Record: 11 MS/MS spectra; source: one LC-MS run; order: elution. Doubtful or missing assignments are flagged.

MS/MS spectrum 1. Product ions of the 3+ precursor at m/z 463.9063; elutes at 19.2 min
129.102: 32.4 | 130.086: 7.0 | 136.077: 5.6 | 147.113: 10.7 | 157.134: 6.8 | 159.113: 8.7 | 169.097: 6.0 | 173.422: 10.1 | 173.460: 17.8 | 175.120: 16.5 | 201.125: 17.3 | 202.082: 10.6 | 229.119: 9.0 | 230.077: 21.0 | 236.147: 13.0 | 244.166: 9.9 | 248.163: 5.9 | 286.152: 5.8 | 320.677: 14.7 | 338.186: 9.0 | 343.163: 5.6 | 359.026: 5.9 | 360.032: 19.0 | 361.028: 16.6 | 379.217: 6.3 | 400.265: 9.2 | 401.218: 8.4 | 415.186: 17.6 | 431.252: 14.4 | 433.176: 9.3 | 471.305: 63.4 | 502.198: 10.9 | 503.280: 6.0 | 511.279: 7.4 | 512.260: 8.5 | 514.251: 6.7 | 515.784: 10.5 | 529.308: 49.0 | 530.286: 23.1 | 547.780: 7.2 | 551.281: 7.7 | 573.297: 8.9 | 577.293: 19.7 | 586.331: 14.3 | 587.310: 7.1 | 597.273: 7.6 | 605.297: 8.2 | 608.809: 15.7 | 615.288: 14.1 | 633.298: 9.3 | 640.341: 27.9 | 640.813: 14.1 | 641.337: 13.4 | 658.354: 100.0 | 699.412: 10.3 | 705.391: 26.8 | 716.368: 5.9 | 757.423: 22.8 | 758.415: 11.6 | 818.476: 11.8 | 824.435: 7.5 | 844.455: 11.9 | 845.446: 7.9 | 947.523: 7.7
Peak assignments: y1-H2O = 129.10, y1-NH3 = 130.09, y1 = 147.11, y2 = 244.17, y5-H2O++ = 320.68, y6++ = 379.22, y3 = 400.27, b3 = 433.18, y4 = 529.31, a5 = 605.30, b5-H2O = 615.29, b5 = 633.30, y5-H2O = 640.34, y5-NH3 = 641.34, y5 = 658.35, y6 = 757.42, y7 = 844.46
Likeliest peptide: [Acetyl]-M[Oxidation]KDLSVEERPK
Conf.: probable

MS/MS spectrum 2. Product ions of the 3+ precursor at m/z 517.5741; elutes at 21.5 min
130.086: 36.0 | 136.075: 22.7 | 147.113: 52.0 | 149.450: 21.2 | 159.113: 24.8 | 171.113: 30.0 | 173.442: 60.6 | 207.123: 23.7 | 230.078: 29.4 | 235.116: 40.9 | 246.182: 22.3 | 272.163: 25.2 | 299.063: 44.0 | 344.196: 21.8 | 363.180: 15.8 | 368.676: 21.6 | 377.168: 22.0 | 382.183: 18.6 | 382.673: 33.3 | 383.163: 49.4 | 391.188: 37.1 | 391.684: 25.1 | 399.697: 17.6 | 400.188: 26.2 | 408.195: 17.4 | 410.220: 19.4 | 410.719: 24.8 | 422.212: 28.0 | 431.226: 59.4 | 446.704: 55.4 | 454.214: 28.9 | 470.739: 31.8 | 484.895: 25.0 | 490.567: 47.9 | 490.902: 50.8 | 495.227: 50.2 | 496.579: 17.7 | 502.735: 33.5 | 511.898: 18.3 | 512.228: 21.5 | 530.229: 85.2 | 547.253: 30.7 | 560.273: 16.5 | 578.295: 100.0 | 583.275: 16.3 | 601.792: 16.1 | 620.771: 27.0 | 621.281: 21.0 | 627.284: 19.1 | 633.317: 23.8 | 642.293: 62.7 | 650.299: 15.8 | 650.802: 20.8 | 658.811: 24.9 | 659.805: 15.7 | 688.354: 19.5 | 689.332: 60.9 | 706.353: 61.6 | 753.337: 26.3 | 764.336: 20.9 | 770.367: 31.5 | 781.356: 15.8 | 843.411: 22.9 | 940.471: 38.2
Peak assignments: y1-NH3 = 130.09, y1 = 147.11, b1 = 171.11, y4-CH4SO = 344.20, int. PHQ = 363.18, y7-NH3++ = 377.17, b6-H2O++ = 382.18, b6-NH3++ = 382.67, b3-NH3 = 383.16, b6++ = 391.19, b3 = 400.19, y4 = 408.20, y8-CH4SO++ = 422.21, y5-CH4SO = 431.23, b7-NH3++ = 446.70, y8++ = 454.21, y9-CH4SO++ = 470.74, y5 = 495.23, y9++ = 502.74, prec-NH3+++ = 511.90, prec-NH3+++ isotope = 512.23, b4-NH3 = 530.23, b4 = 547.25, y6-CH4SO = 578.30, b11-NH3++ = 620.77, b5-NH3 = 627.28, y6 = 642.29, y7-CH4SO = 706.35, y7-NH3 = 753.34, b6-NH3 = 764.34, b6 = 781.36, y8-CH4SO = 843.41, y9-CH4SO = 940.47
Likeliest peptide: [Acetyl]-KNDFPHQFSGGM[Oxidation]K
Conf.: probable

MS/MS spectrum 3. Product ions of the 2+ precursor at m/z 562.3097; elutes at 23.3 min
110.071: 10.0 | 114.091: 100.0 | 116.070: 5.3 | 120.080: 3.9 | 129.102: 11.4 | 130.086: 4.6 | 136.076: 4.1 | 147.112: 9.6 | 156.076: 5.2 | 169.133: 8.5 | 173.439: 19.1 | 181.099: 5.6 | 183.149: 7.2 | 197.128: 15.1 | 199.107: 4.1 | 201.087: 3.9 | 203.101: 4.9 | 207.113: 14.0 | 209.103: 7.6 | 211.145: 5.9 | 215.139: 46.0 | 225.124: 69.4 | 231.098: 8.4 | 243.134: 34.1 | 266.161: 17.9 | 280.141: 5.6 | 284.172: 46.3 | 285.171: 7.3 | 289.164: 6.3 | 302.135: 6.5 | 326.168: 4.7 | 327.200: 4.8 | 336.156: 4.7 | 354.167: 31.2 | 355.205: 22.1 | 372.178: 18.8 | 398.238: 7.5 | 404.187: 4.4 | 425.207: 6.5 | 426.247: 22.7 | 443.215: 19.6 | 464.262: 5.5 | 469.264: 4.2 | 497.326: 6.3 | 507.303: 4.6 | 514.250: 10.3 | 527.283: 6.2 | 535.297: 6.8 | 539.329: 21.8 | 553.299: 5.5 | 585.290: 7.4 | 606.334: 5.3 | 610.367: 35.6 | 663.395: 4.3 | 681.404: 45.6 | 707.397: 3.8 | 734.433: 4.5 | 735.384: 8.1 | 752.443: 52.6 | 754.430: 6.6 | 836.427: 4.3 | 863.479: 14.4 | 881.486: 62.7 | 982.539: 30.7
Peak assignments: imm. H = 110.07, a1 = 114.09, y1-H2O = 129.10, y1-NH3 = 130.09, y1 = 147.11, int. EA = 201.09, int. TE-CO = 203.10, int. AH = 209.10, a2 = 215.14, b2-H2O = 225.12, int. TE = 231.10, b2 = 243.13, y2-H2O = 266.16, int. AAH = 280.14, y2 = 284.17, int. TEA = 302.14, b3-H2O = 354.17, y3 = 355.21, b3 = 372.18, b4-H2O = 425.21, y4 = 426.25, b4 = 443.22, b5 = 514.25, y5 = 539.33, prec-H2O++ = 553.30, b6 = 585.29, y6 = 610.37, y7 = 681.40, y8 = 752.44, y9-H2O = 863.48, y9 = 881.49, y10 = 982.54
Likeliest peptide: [Acetyl]-VTEAAALAAHK
Conf.: probable

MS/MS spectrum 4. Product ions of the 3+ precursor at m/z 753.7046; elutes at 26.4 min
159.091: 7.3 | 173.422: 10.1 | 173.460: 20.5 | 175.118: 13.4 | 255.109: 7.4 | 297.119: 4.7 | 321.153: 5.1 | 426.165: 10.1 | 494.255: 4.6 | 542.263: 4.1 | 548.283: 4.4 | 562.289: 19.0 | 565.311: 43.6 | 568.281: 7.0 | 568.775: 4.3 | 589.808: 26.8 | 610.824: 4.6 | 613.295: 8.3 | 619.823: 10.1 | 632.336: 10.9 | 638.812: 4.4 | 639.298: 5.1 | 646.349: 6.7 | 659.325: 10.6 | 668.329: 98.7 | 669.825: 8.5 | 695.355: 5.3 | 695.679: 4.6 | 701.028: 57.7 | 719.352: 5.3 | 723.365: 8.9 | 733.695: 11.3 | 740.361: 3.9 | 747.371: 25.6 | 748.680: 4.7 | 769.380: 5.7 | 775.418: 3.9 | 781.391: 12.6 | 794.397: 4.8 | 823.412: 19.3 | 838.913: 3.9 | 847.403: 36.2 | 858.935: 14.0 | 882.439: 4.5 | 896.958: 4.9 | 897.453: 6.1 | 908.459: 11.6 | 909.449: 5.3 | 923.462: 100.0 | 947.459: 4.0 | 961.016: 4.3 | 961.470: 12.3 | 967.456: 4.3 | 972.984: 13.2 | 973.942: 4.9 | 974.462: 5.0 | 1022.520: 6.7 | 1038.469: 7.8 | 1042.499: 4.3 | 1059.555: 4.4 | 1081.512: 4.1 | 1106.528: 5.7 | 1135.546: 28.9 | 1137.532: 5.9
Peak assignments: y1 = 175.12, y5-NH3 = 548.28, y5 = 565.31, y15-H2O++ = 740.36, y17-H2O++ = 847.40, y9 = 923.46
Likeliest peptide: IVN[Deamidated]YGTISVTGDDGIGMYAVGR
Conf.: outside chance

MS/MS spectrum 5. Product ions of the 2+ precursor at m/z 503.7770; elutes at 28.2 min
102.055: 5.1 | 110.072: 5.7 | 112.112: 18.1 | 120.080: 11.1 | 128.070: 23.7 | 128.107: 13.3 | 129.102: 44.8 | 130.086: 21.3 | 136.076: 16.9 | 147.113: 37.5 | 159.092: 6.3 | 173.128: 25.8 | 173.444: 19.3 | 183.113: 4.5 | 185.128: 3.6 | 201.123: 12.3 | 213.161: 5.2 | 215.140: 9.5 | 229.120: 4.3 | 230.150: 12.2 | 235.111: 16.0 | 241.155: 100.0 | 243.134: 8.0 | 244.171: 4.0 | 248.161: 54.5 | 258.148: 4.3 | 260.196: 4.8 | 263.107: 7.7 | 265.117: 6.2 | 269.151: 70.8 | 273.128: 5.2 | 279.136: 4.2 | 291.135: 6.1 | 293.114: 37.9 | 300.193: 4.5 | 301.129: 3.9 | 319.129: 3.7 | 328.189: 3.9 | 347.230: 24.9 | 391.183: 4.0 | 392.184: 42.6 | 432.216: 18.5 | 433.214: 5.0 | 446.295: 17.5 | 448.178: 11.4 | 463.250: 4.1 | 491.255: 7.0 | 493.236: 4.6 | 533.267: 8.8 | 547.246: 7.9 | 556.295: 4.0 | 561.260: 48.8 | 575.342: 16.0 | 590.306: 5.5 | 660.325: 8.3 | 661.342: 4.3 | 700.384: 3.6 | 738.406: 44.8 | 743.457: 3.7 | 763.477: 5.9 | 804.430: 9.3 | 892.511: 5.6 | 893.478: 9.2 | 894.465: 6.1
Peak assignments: imm. E = 102.06, a1 = 112.11, y1-H2O = 129.10, y1-NH3 = 130.09, imm. Y = 136.08, y1 = 147.11, int. VT-CO = 173.13, int. VT-H2O = 183.11, int. VT = 201.12, y4-NH3++ = 215.14, int. EV = 229.12, y2-H2O = 230.15, a2 = 241.16, y2 = 248.16, int. EY-CO = 265.12, b2 = 269.15, int. EY = 293.11, int. VVT = 300.19, int. EVV = 328.19, y3 = 347.23, int. YEV = 392.18, b3 = 432.22, y4 = 446.30, int. YEVV = 491.26, b4 = 561.26, y5 = 575.34, b5 = 660.33, y6 = 738.41
Likeliest peptide: [Delta:H(2)C(2)]-LEYEVVTK
Conf.: probable

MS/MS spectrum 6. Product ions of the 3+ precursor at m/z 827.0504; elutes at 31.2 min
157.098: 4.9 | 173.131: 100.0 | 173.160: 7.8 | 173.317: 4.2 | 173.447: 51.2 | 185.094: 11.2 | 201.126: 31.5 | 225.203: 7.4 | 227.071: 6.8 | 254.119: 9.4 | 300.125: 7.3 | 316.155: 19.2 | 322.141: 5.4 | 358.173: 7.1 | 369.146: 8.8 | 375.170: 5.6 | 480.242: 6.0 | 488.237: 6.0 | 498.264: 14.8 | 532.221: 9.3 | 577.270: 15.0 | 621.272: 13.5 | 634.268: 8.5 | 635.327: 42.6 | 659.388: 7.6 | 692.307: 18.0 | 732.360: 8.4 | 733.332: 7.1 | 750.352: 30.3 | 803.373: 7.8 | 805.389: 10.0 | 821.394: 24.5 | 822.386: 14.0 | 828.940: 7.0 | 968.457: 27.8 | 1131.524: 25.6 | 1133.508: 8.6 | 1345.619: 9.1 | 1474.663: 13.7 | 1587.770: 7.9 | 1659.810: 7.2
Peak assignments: int. PS-CO = 157.10, a2 = 173.13, int. PS = 185.09, b2 = 201.13, int. DPS = 300.13, b3 = 316.16, y4-H2O = 480.24, y4 = 498.26, int. PSSYAA = 577.27, y5 = 635.33, y6-NH3 = 733.33, y6 = 750.35, b8-H2O = 803.37, y7 = 821.39, y8 = 968.46, y9 = 1131.52, y11 = 1345.62, y12 = 1474.66, y13 = 1587.77
Likeliest peptide: TVDPSSYAAIEDVYFAN[Deamidated]HYSTK
Conf.: probable

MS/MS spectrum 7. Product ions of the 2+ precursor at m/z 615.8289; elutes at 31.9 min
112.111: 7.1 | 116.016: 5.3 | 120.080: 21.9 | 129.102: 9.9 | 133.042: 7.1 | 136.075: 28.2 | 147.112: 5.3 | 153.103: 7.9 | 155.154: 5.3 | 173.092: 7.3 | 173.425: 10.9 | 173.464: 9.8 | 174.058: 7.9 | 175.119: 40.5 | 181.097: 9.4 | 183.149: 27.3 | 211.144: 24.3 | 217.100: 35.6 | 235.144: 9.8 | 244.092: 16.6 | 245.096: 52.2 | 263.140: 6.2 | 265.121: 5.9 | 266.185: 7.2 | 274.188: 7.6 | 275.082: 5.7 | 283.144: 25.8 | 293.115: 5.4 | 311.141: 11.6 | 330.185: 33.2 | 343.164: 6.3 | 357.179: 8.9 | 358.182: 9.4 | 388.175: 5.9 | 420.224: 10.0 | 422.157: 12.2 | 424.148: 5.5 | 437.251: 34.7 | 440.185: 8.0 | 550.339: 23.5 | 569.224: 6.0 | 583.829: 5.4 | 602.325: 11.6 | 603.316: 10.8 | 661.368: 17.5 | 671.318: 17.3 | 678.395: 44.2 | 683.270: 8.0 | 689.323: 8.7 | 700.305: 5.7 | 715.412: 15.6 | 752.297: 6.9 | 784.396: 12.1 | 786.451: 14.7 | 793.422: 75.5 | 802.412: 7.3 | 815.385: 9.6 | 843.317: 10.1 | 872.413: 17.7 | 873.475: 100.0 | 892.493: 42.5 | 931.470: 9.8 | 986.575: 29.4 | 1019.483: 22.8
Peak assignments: b1 = 174.06, y1 = 175.12, a2 = 217.10, b2 = 245.10, a3 = 330.19, int. LNE = 357.18, b3 = 358.18, y8++ = 437.25, y5 = 602.33, y6 = 715.41, y7 = 786.45, b8 = 872.41, y8 = 873.48, y9 = 986.58
Likeliest peptide: [Acetyl]-MAISALNEIAR
Conf.: probable

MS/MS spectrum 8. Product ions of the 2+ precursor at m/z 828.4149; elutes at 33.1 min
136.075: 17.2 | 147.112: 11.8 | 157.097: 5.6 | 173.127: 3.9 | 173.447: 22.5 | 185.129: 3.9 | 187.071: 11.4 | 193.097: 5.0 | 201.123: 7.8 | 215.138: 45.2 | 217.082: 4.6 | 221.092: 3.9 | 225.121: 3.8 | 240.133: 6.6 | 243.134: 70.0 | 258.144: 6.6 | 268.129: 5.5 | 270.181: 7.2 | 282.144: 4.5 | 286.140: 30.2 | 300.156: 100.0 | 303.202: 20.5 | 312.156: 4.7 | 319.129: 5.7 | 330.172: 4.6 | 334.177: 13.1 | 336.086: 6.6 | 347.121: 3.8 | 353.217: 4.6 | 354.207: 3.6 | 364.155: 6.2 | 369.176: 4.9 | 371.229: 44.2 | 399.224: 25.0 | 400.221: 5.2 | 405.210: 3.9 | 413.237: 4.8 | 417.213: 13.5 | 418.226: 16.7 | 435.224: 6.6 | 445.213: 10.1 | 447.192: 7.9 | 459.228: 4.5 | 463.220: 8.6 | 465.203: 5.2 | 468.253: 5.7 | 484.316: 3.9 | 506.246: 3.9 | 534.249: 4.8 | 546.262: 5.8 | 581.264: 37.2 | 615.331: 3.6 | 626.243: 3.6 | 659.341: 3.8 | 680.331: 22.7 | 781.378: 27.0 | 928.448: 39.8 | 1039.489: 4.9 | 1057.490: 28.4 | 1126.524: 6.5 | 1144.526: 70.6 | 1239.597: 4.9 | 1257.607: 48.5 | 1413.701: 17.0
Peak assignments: y1 = 147.11, int. GV = 157.10, int. EG = 187.07, int. LS = 201.12, a2 = 215.14, int. SE = 217.08, b2-H2O = 225.12, b2 = 243.13, int. EGV-H2O = 268.13, int. GVL = 270.18, b3-H2O = 282.14, int. EGV = 286.14, b3 = 300.16, y3 = 303.20, int. M[Dioxidation]DG = 336.09, int. TVM[Dioxidation] = 364.16, a4 = 371.23, b4 = 399.22, y4-H2O = 400.22, y4 = 418.23, y5 = 581.26, y6 = 680.33, y7 = 781.38, y8 = 928.45, y9-H2O = 1039.49, y9 = 1057.49, y10-H2O = 1126.52, y10 = 1144.53, y11-H2O = 1239.60, y11 = 1257.61, y13 = 1413.70
Likeliest peptide: IEGVLSEFTVM[Dioxidation]DGVK
Conf.: probable

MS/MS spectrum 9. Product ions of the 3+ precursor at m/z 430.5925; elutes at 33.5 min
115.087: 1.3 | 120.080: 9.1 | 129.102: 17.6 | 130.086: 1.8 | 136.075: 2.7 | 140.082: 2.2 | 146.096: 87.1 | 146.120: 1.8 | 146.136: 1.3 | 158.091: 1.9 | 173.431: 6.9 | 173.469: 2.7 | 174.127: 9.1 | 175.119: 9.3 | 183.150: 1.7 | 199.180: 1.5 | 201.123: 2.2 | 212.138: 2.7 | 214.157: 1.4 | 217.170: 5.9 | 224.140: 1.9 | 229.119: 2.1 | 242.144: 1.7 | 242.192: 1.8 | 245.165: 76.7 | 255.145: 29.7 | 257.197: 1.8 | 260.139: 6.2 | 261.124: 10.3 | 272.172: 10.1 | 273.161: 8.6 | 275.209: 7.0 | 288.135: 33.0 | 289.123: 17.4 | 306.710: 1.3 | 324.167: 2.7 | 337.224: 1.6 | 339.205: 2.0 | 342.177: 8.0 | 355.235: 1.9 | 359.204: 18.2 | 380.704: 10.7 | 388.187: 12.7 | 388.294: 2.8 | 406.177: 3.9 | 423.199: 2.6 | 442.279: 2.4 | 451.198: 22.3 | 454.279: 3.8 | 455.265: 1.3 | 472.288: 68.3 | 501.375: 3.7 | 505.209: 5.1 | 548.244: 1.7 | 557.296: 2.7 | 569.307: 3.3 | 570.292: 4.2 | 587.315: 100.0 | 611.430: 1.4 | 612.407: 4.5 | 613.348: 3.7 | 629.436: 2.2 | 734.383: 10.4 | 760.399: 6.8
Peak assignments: imm. F = 120.08, y1-H2O = 129.10, y1-NH3 = 130.09, imm. Y = 136.08, a1 = 146.10, y2-H2O = 257.20, a2 = 260.14, y2 = 275.21, b2 = 288.14, y5-NH3++ = 306.71, int. PIQ = 339.21, int. IQL = 355.24, y3 = 388.29, a3 = 423.20, b3 = 451.20, y4 = 501.38, b4 = 548.24, y5-NH3 = 612.41, y5 = 629.44
Likeliest peptide: [Delta:H(2)C(2)]-FNYPIQLLKK
Conf.: favoured

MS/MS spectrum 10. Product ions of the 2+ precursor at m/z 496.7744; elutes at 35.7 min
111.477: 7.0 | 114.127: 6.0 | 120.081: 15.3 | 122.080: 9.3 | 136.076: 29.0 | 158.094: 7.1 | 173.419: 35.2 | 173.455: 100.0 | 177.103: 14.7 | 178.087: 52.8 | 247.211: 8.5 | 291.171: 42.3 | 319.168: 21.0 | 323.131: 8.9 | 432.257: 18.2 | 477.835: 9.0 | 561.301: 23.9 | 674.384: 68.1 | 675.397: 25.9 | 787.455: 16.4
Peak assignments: imm. Y = 136.08, y1-NH3 = 158.09, a1 = 178.09, a2 = 291.17, b2 = 319.17, b3 = 432.26, b4 = 561.30, b5 = 674.38, y7 = 787.46
Likeliest peptide: [Acetyl]-YLLELGSR
Conf.: probable

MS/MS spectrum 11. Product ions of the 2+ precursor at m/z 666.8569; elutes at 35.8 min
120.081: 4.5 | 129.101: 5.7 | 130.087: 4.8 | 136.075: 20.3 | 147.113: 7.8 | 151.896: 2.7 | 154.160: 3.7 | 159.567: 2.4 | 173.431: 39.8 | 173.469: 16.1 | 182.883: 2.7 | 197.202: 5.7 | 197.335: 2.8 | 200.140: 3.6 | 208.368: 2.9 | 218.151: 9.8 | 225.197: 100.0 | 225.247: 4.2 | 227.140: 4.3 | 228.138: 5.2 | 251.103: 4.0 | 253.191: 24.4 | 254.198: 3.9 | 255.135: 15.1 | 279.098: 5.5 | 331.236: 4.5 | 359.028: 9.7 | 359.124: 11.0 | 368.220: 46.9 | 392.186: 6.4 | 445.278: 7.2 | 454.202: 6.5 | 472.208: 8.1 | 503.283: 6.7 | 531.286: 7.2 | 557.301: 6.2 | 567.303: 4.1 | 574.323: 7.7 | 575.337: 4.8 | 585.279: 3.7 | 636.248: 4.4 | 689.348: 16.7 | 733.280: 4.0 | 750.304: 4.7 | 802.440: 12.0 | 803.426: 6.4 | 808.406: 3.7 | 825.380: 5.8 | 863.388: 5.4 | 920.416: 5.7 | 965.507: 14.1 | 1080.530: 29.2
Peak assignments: y1-NH3 = 130.09, imm. Y = 136.08, y1 = 147.11, y2-H2O = 200.14, y2 = 218.15, a2 = 225.20, int. NL = 228.14, int. DY-CO = 251.10, b2 = 253.19, int. DY = 279.10, y3 = 331.24, int. DEN = 359.12, b3 = 368.22, int. LDY = 392.19, y4 = 445.28, int. IDEN = 472.21, b4 = 531.29, y5-NH3 = 557.30, y5 = 574.32, y6 = 689.35, y7 = 802.44, y8 = 965.51, y9 = 1080.53
Likeliest peptide: [Delta:H(2)C(2)]-LLDYIDENLAK
Conf.: probable

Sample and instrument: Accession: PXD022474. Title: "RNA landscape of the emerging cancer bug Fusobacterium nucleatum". Sampled organism(s): Fusobacterium nucleatum subsp. nucleatum ATCC 23726. The study maps the RNA landscape of Fusobacterium nucleatum and tests the regulatory sRNA FoxI by proteomics. Total protein or outer membrane fractions were analysed from bacteria carrying an empty vector, a FoxI overexpression plasmid, or a plasmid expressing the mutant FoxI-3C, with a gel region of interest analysed. Experimental condition: strain: ATCC 23726. The digest was prepared with trypsin. Instrument = Orbitrap Fusion; fragmentation = HCD.